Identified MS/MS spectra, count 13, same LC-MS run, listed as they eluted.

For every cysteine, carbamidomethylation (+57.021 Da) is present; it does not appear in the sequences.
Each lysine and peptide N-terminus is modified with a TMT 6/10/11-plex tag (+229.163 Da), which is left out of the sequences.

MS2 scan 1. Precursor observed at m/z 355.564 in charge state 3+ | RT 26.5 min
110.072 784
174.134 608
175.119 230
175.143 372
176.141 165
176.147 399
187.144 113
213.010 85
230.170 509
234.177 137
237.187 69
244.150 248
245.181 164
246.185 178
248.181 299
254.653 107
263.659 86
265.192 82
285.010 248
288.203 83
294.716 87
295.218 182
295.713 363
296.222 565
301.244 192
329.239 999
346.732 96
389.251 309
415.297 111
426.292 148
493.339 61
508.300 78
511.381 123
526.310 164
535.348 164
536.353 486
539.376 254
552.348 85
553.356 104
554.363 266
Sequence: VPLHTLR - very high
Bond coverage: 6 of 6
Source protein: Small ribosomal subunit protein uS3 (rpsC, Q31L13)
Position in protein: 176-182
What each peak is:
110.072 784 H immonium
174.134 608 none
175.119 230 y1+
175.143 372 none
176.141 165 none
176.147 399 none
187.144 113 none
213.010 85 none
230.170 509 cleaved tag
234.177 137 none
237.187 69 none
244.150 248 none
245.181 164 none
246.185 178 none
248.181 299 none
254.653 107 y4-H2O++
263.659 86 y4++
265.192 82 none
285.010 248 none
288.203 83 y2+
294.716 87 none
295.218 182 none
295.713 363 none
296.222 565 none
301.244 192 a1+
329.239 999 b1+
346.732 96 none
389.251 309 y3+
415.297 111 none
426.292 148 b2+
493.339 61 none
508.300 78 y4-H2O+
511.381 123 a3+
526.310 164 y4+
535.348 164 none
536.353 486 none
539.376 254 b3+
552.348 85 none
553.356 104 none
554.363 266 none

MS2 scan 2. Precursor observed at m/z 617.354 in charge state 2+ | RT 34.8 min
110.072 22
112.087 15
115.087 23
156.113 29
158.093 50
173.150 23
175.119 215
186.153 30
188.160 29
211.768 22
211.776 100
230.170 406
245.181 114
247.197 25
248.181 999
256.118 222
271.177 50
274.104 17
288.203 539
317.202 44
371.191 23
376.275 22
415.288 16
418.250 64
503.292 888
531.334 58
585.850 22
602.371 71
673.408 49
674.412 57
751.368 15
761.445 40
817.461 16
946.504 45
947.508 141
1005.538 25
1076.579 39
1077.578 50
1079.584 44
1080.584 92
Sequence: STLAASADLR - very high
Bond coverage: 7 of 9
Source protein: ATP synthase subunit delta (atpH, Q31RF2)
Position in protein: 37-46
What each peak is:
110.072 22 none
112.087 15 R-NH3 immonium
115.087 23 none
156.113 29 none
158.093 50 y1-NH3+
173.150 23 none
175.119 215 y1+
186.153 30 none
188.160 29 none
211.768 22 none
211.776 100 none
230.170 406 cleaved tag
245.181 114 none
247.197 25 none
248.181 999 none
256.118 222 none
271.177 50 y2-NH3+
274.104 17 internal SAD
288.203 539 y2+
317.202 44 b1+
371.191 23 none
376.275 22 none
415.288 16 none
418.250 64 b2+
503.292 888 none
531.334 58 b3+
585.850 22 none
602.371 71 b4+
673.408 49 b5+
674.412 57 none
751.368 15 none
761.445 40 none
817.461 16 none
946.504 45 b8+
947.508 141 none
1005.538 25 none
1076.579 39 none
1077.578 50 none
1079.584 44 none
1080.584 92 none

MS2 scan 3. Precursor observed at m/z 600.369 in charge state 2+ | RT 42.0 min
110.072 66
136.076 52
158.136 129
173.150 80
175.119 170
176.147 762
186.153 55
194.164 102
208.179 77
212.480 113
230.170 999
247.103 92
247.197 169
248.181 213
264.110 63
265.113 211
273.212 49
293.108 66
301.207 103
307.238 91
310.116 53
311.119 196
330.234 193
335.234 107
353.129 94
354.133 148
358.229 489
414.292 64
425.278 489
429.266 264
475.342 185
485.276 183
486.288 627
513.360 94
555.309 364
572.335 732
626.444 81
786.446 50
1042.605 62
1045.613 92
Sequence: AIVIVGNER - high
Bond coverage: 5 of 8
Source protein: Small ribosomal subunit protein uS5 (rpsE, Q31L23)
Position in protein: 49-57
What each peak is:
110.072 66 none
136.076 52 none
158.136 129 none
173.150 80 none
175.119 170 y1+
176.147 762 none
186.153 55 none
194.164 102 none
208.179 77 none
212.480 113 none
230.170 999 cleaved tag
247.103 92 none
247.197 169 none
248.181 213 none
264.110 63 none
265.113 211 none
273.212 49 a1+
293.108 66 none
301.207 103 b1+
307.238 91 none
310.116 53 none
311.119 196 none
330.234 193 none
335.234 107 none
353.129 94 none
354.133 148 none
358.229 489 none
414.292 64 b2+
425.278 489 none
429.266 264 none
475.342 185 none
485.276 183 none
486.288 627 none
513.360 94 b3+
555.309 364 none
572.335 732 none
626.444 81 b4+
786.446 50 y7+
1042.605 62 none
1045.613 92 none

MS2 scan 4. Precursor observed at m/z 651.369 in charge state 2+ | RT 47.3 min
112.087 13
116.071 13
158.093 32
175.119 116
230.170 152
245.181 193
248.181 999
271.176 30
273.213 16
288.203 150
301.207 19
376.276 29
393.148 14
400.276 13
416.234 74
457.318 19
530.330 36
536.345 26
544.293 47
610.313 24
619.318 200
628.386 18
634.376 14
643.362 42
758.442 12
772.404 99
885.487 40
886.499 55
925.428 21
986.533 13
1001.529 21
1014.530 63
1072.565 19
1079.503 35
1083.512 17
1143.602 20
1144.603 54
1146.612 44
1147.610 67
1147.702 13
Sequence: ADQVELEIR - very high
Bond coverage: 8 of 8
Source protein: Small ribosomal subunit protein uS3 (rpsC, Q31L13)
Position in protein: 61-69
What each peak is:
112.087 13 R-NH3 immonium
116.071 13 none
158.093 32 y1-NH3+
175.119 116 y1+
230.170 152 cleaved tag
245.181 193 none
248.181 999 none
271.176 30 y2-NH3+
273.213 16 a1+
288.203 150 y2+
301.207 19 b1+
376.276 29 none
393.148 14 none
400.276 13 none
416.234 74 b2+
457.318 19 none
530.330 36 y4+
536.345 26 none
544.293 47 b3+
610.313 24 none
619.318 200 none
628.386 18 none
634.376 14 none
643.362 42 b4+
758.442 12 y6+
772.404 99 b5+
885.487 40 b6+
886.499 55 y7+
925.428 21 none
986.533 13 a7+
1001.529 21 y8+
1014.530 63 b7+
1072.565 19 none
1079.503 35 none
1083.512 17 none
1143.602 20 none
1144.603 54 none
1146.612 44 none
1147.610 67 none
1147.702 13 none

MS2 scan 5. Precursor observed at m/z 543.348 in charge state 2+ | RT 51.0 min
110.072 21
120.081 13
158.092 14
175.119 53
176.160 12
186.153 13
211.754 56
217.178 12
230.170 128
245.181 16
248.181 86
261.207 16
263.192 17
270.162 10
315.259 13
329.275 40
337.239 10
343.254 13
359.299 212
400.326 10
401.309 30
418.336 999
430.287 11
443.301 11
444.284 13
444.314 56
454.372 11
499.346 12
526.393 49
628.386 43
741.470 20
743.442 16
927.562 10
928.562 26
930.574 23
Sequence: LGVEIVAR - high
Bond coverage: 5 of 7
Source protein: Chaperonin GroEL 2 (groEL2, Q5N3T6)
Position in protein: 439-446
What each peak is:
110.072 21 none
120.081 13 none
158.092 14 y1-NH3+
175.119 53 y1+
176.160 12 none
186.153 13 none
211.754 56 none
217.178 12 none
230.170 128 cleaved tag
245.181 16 none
248.181 86 none
261.207 16 none
263.192 17 none
270.162 10 none
315.259 13 a1+
329.275 40 none
337.239 10 none
343.254 13 b1+
359.299 212 none
400.326 10 none
401.309 30 none
418.336 999 none
430.287 11 none
443.301 11 none
444.284 13 none
444.314 56 none
454.372 11 none
499.346 12 b3+
526.393 49 none
628.386 43 b4+
741.470 20 b5+
743.442 16 y7+
927.562 10 none
928.562 26 none
930.574 23 none

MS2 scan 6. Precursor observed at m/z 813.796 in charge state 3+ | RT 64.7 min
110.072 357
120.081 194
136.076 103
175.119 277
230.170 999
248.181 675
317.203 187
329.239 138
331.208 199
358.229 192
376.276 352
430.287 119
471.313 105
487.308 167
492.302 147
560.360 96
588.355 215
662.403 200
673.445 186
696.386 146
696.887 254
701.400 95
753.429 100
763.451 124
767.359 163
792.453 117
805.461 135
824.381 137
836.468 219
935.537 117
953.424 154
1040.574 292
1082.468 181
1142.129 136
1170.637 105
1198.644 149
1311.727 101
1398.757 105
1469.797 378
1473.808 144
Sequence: QLVDRFQFQIVSSGGTAK - high
Bond coverage: 7 of 17
What each peak is:
110.072 357 none
120.081 194 F immonium
136.076 103 none
175.119 277 none
230.170 999 cleaved tag
248.181 675 none
317.203 187 none
329.239 138 none
331.208 199 none
358.229 192 b1+
376.276 352 y1+
430.287 119 y2-NH3+
471.313 105 b2+
487.308 167 none
492.302 147 none
560.360 96 none
588.355 215 y4-NH3+
662.403 200 y5+
673.445 186 none
696.386 146 b9++
696.887 254 none
701.400 95 none
753.429 100 none
763.451 124 none
767.359 163 none
792.453 117 none
805.461 135 none
824.381 137 none
836.468 219 y7+
935.537 117 y8+
953.424 154 none
1040.574 292 none
1082.468 181 none
1142.129 136 none
1170.637 105 none
1198.644 149 none
1311.727 101 none
1398.757 105 none
1469.797 378 none
1473.808 144 none

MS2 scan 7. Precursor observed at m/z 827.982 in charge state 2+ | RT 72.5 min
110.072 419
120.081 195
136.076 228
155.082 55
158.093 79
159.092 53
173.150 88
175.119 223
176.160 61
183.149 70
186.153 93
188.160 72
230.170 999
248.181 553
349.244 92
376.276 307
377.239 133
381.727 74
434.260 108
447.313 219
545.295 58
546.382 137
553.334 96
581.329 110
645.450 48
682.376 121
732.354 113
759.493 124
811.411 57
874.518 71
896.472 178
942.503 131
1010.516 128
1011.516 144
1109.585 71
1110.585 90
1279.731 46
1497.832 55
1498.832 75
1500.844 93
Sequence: FGFTVDNVVAK - very high
Bond coverage: 10 of 10
Source protein: Transketolase (Synpcc7942_0538, Q31QU9)
Position in protein: 652-662
What each peak is:
110.072 419 none
120.081 195 F immonium
136.076 228 none
155.082 55 none
158.093 79 none
159.092 53 none
173.150 88 none
175.119 223 none
176.160 61 none
183.149 70 none
186.153 93 none
188.160 72 none
230.170 999 cleaved tag
248.181 553 none
349.244 92 a1+
376.276 307 y1+
377.239 133 b1+
381.727 74 none
434.260 108 b2+
447.313 219 y2+
545.295 58 none
546.382 137 y3+
553.334 96 a3+
581.329 110 b3+
645.450 48 y4+
682.376 121 b4+
732.354 113 none
759.493 124 y5+
811.411 57 none
874.518 71 y6+
896.472 178 b6+
942.503 131 none
1010.516 128 b7+
1011.516 144 b7+ 13C
1109.585 71 b8+
1110.585 90 b8+ 13C
1279.731 46 none
1497.832 55 none
1498.832 75 none
1500.844 93 none

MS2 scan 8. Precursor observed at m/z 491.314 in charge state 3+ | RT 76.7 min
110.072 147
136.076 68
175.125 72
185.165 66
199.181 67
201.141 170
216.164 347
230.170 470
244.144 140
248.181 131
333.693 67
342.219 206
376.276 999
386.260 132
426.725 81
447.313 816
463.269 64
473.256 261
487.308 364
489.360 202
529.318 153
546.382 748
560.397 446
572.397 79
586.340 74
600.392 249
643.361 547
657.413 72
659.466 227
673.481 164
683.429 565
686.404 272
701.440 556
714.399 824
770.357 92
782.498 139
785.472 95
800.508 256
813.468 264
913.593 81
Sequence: AGDLGAVLGLK - very high
Bond coverage: 8 of 10
Source protein: Elongation factor G (fusA, Q31PV4)
Position in protein: 371-381
What each peak is:
110.072 147 none
136.076 68 none
175.125 72 none
185.165 66 none
199.181 67 none
201.141 170 none
216.164 347 none
230.170 470 cleaved tag
244.144 140 none
248.181 131 none
333.693 67 none
342.219 206 none
376.276 999 y1+
386.260 132 none
426.725 81 none
447.313 816 none
463.269 64 none
473.256 261 b3+
487.308 364 none
489.360 202 y2+
529.318 153 none
546.382 748 y3+
560.397 446 none
572.397 79 none
586.340 74 b4+
600.392 249 none
643.361 547 b5+
657.413 72 none
659.466 227 y4+
673.481 164 none
683.429 565 none
686.404 272 a6+
701.440 556 none
714.399 824 b6+
770.357 92 none
782.498 139 none
785.472 95 a7+
800.508 256 none
813.468 264 b7+
913.593 81 none
Likely interfering peptide: GVTITVLLAK (3+), giving 386.26 b2+ | 447.31 y2+ | 487.31 b3+ | 560.40 y3+ | 600.39 b4+ | 673.48 y4+ | 701.44 b5+ | 800.51 b6+ | 913.59 b7+

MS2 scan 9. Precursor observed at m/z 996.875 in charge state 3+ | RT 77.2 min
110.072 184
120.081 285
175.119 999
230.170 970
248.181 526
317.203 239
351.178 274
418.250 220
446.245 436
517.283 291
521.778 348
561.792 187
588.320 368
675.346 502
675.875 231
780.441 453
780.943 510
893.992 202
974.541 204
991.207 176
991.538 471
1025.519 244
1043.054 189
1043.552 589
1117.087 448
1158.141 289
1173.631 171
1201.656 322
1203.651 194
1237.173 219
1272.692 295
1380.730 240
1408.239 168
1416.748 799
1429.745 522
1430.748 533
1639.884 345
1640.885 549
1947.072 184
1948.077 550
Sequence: SEAASPNRPPLPLPENANFIVAAVER - high
Bond coverage: 11 of 25
Source protein: PDZ/DHR/GLGF (Synpcc7942_1101, Q31P88)
Position in protein: 41-66
What each peak is:
110.072 184 none
120.081 285 F immonium
175.119 999 y1+
230.170 970 cleaved tag
248.181 526 none
317.203 239 b1+
351.178 274 none
418.250 220 a2+
446.245 436 b2+
517.283 291 b3+
521.778 348 b8++
561.792 187 b9-NH3++
588.320 368 b4+
675.346 502 b5+
675.875 231 none
780.441 453 b13++
780.943 510 b13++ 13C
893.992 202 none
974.541 204 none
991.207 176 precursor-NH3+++
991.538 471 precursor-NH3+++ 13C
1025.519 244 b8-NH3+
1043.054 189 b18++
1043.552 589 none
1117.087 448 none
1158.141 289 none
1173.631 171 none
1201.656 322 none
1203.651 194 y11+
1237.173 219 none
1272.692 295 none
1380.730 240 none
1408.239 168 none
1416.748 799 none
1429.745 522 y13+
1430.748 533 y13+ 13C
1639.884 345 y15+
1640.885 549 y15+ 13C
1947.072 184 y18+
1948.077 550 none

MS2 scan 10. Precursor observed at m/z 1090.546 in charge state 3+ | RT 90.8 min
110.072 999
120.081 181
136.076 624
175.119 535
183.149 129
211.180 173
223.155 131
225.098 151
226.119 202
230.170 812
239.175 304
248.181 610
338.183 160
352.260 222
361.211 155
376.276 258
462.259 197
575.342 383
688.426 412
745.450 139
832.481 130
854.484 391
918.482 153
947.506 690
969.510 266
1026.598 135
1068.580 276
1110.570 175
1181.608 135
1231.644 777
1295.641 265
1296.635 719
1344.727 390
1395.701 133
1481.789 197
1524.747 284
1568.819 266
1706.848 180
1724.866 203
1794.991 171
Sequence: MTLLGSDYADVELSHLYVDNAAM[Oxidation]QLVR - very high
Bond coverage: 16 of 26
Source protein: 3-isopropylmalate dehydrogenase (leuB, Q31N34)
Position in protein: 208-234
What each peak is:
110.072 999 H immonium
120.081 181 none
136.076 624 Y immonium
175.119 535 y1+
183.149 129 none
211.180 173 none
223.155 131 none
225.098 151 internal SH
226.119 202 none
230.170 812 cleaved tag
239.175 304 none
248.181 610 none
338.183 160 internal LSH
352.260 222 none
361.211 155 b1+
376.276 258 none
462.259 197 b2+
575.342 383 b3+
688.426 412 b4+
745.450 139 b5+
832.481 130 b6+
854.484 391 y8-CH4SO+
918.482 153 y8+
947.506 690 b7+
969.510 266 y9-CH4SO+
1026.598 135 none
1068.580 276 y10-CH4SO+
1110.570 175 b8+
1181.608 135 b9+
1231.644 777 y11-CH4SO+
1295.641 265 y11+
1296.635 719 b10+
1344.727 390 y12-CH4SO+
1395.701 133 b11+
1481.789 197 y13-CH4SO+
1524.747 284 b12+
1568.819 266 y14-CH4SO+
1706.848 180 b14-H2O+
1724.866 203 b14+
1794.991 171 none

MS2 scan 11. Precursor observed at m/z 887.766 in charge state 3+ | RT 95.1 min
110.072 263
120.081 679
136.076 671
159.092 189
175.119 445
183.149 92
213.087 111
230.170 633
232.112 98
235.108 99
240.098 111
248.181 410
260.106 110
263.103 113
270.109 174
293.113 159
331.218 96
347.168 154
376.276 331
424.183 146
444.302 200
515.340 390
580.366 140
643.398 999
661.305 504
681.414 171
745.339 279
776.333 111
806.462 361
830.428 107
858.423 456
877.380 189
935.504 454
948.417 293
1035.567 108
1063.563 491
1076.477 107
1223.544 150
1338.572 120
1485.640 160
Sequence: TLAQYEQIFDFQATDWQGDR - very high
Bond coverage: 17 of 19
Source protein: Methyltransferase type 11 domain-containing protein (Synpcc7942_2033, Q31LK6)
Position in protein: 15-34
What each peak is:
110.072 263 none
120.081 679 F immonium
136.076 671 Y immonium
159.092 189 W immonium
175.119 445 y1+
183.149 92 none
213.087 111 none
230.170 633 cleaved tag
232.112 98 none
235.108 99 internal FD-CO
240.098 111 none
248.181 410 none
260.106 110 none
263.103 113 internal FD
270.109 174 none
293.113 159 internal YE
331.218 96 b1+
347.168 154 y3+
376.276 331 none
424.183 146 none
444.302 200 b2+
515.340 390 b3+
580.366 140 none
643.398 999 b4+
661.305 504 y5+
681.414 171 none
745.339 279 none
776.333 111 y6+
806.462 361 b5+
830.428 107 none
858.423 456 none
877.380 189 y7+
935.504 454 b6+
948.417 293 y8+
1035.567 108 a7+
1063.563 491 b7+
1076.477 107 y9+
1223.544 150 y10+
1338.572 120 y11+
1485.640 160 y12+

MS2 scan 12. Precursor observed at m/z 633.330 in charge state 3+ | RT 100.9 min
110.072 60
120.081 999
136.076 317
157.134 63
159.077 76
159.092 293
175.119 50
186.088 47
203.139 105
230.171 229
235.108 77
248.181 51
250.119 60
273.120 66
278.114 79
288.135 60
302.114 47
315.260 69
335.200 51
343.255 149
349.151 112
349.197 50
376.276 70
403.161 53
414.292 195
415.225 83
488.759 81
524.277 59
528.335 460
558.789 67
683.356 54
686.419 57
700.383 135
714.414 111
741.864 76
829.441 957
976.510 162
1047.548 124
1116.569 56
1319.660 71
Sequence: LANWDFASANYAAAIA - very high
Bond coverage: 9 of 15
What each peak is:
110.072 60 none
120.081 999 F immonium
136.076 317 Y immonium
157.134 63 none
159.077 76 internal AS
159.092 293 W immonium
175.119 50 none
186.088 47 internal AN
203.139 105 y2+
230.171 229 cleaved tag
235.108 77 internal YA
248.181 51 none
250.119 60 internal NY-CO
273.120 66 internal SAN
278.114 79 internal NY
288.135 60 none
302.114 47 internal WD
315.260 69 a1+
335.200 51 none
343.255 149 b1+
349.151 112 internal ANY
349.197 50 none
376.276 70 none
403.161 53 none
414.292 195 b2+
415.225 83 none
488.759 81 none
524.277 59 none
528.335 460 b3+
558.789 67 none
683.356 54 none
686.419 57 a4+
700.383 135 none
714.414 111 b4+
741.864 76 none
829.441 957 b5+
976.510 162 b6+
1047.548 124 b7+
1116.569 56 b8-H2O+
1319.660 71 b10+

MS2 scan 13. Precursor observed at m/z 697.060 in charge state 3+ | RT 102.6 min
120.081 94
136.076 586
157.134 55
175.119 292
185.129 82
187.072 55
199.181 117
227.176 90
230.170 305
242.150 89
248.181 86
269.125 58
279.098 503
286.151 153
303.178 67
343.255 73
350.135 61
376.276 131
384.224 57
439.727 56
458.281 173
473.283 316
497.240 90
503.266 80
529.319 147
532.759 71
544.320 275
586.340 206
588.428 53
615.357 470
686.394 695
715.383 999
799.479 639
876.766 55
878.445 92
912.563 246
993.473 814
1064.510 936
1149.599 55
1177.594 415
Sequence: LDAGEYDALILAAAGLQR - very high
Bond coverage: 16 of 17
What each peak is:
120.081 94 none
136.076 586 Y immonium
157.134 55 internal AL-CO
175.119 292 y1+
185.129 82 internal AL
187.072 55 internal DA
199.181 117 internal LI-CO
227.176 90 internal LI
230.170 305 cleaved tag
242.150 89 internal LQ
248.181 86 none
269.125 58 none
279.098 503 internal YD
286.151 153 y2-NH3+
303.178 67 y2+
343.255 73 b1+
350.135 61 internal GEY
376.276 131 none
384.224 57 none
439.727 56 none
458.281 173 b2+
473.283 316 y4+
497.240 90 none
503.266 80 none
529.319 147 b3+
532.759 71 none
544.320 275 y5+
586.340 206 b4+
588.428 53 none
615.357 470 y6+
686.394 695 y7+
715.383 999 b5+
799.479 639 y8+
876.766 55 none
878.445 92 b6+
912.563 246 y9+
993.473 814 b7+
1064.510 936 b8+
1149.599 55 a9+
1177.594 415 b9+

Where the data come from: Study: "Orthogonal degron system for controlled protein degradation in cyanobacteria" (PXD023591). Sample origin: Synechococcus elongatus PCC 7942 = FACHB-805. Acetone precipitation, TFE-assisted reduction/alkylation, trypsin/LysC digestion, C18 StageTip cleanup, TMT labelling and pooling; nanoLC C18 125-min gradient on Q Exactive HF-X, top-15 HCD DDA. Sample details: strain: PCC 7942; method: TMT labelling, nanoLC-MS/MS Q Exactive HF-X, HCD DDA; mixed conditions: uninduced, 2 h induced, 4 h induced degron system (3 replicates each). Proteolytic enzyme: trypsin.